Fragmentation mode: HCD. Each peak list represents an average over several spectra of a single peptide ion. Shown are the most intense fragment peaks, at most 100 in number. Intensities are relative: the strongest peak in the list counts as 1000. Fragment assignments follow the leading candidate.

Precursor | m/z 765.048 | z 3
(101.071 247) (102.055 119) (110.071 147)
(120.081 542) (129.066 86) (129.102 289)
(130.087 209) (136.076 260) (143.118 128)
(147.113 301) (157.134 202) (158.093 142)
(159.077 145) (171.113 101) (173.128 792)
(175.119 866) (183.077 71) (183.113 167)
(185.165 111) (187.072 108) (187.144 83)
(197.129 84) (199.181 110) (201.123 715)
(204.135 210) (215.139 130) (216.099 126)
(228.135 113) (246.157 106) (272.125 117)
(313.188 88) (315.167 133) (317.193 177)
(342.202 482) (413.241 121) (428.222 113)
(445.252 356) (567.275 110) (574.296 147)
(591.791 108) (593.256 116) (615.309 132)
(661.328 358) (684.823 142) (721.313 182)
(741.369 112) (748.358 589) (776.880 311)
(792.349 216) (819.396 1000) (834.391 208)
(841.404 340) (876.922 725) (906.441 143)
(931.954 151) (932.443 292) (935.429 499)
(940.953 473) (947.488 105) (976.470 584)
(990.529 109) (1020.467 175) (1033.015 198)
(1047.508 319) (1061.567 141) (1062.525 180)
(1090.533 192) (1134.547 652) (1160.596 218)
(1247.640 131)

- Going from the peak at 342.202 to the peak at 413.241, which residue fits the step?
  The match is alanine (A): gap 71.039, residue mass 71.037.

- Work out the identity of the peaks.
  Imm-Q (101.071); Imm-E (102.055); y1-NH3 (158.093); int. AS (159.077); y1 (175.119); int. DA (187.072); a2 (201.123); y2 (246.157); int. AEA (272.125); int. LAQ (313.188); y3 (317.193); b3 (342.202); b4 (413.241); y4-NH3 (428.222); y4 (445.252); y5 (574.296); y6 (661.328); y13++ (684.823); y7 (748.358); y15++ (776.880); y8 (819.396); y16++ (841.404); y17++ (876.922); y18-H2O++ (931.954); y18-NH3++ (932.443); y18++ (940.953); y19++ (976.470); y20++ (1033.015); y10 (1047.508); y21++ (1090.533); y11 (1160.596)

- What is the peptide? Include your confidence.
  * LDLAQAEAIADLIDASSEQAAR + a sodium ion in place of a proton (+21.982 Da) (site open) [0.99]

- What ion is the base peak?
  m/z 819.396 corresponds to y8, i.e. the last 8 residues (ASSEQAAR), charge 1+.

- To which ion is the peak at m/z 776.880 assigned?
  m/z 776.880, ion y15++, the last 15 residues (AIADLIDASSEQAAR), charge 2+.

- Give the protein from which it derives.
  tRNA modification GTPase MnmE (mnmE, P25522), residues 121 to 142.